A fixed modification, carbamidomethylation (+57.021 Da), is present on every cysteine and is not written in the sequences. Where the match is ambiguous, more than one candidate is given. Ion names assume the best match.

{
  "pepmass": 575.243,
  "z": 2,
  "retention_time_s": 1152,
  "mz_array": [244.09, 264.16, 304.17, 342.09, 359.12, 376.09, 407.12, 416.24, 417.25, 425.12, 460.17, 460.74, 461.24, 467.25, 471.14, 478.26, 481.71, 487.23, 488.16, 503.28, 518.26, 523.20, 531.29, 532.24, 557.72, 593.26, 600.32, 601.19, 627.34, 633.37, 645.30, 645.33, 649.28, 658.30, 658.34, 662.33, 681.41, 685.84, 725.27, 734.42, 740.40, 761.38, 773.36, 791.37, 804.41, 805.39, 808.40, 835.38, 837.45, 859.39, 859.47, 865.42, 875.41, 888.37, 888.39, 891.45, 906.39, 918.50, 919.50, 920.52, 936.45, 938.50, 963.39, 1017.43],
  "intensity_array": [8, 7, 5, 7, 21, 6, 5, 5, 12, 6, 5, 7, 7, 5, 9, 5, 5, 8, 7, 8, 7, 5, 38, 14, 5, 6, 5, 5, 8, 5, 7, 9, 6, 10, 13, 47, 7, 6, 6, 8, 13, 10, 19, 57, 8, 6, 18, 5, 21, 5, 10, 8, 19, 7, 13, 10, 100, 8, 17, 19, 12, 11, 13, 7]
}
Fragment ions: 417.25: y_3, 531.29: y_4, 662.33: y_5, 791.37: y_6, 906.39: y_7, 244.09: b_2, 359.12: b_3, 488.16: b_4, 645.30: y_5-17, 773.36: y_6-18, 888.39: y_7-18, 1017.43: y_8-17, 342.09: b_3-17, 471.14: b_4-17, 601.19: b_5-18, 460.17: a_4
Rank 1: DQDEMNLER
Conf.: 0.99
Mods: none; Molecular formula: C44H72N14O20S; Intensity explained: 46%; Backbone bonds with an ion: 5 of 8; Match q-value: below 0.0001; Protein match: SH3 and PX domain-containing protein 2B (SH3PXD2B, A1X283); Observed mass: 1148.471 Da; Order not fixed by the main ion series: D1-Q2, L7-R9

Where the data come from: The sample was sourced from Homo sapiens. Proteomic and phosphoproteomic profiling of esophagogastric junction adenocarcinoma tumors and paired normal adjacent tissues from patients. The design supports tumor versus normal adjacent tissue comparisons and comparison of proteomic subtypes among tumors. Protein digestion was performed with trypsin. Instrument used: autoflex.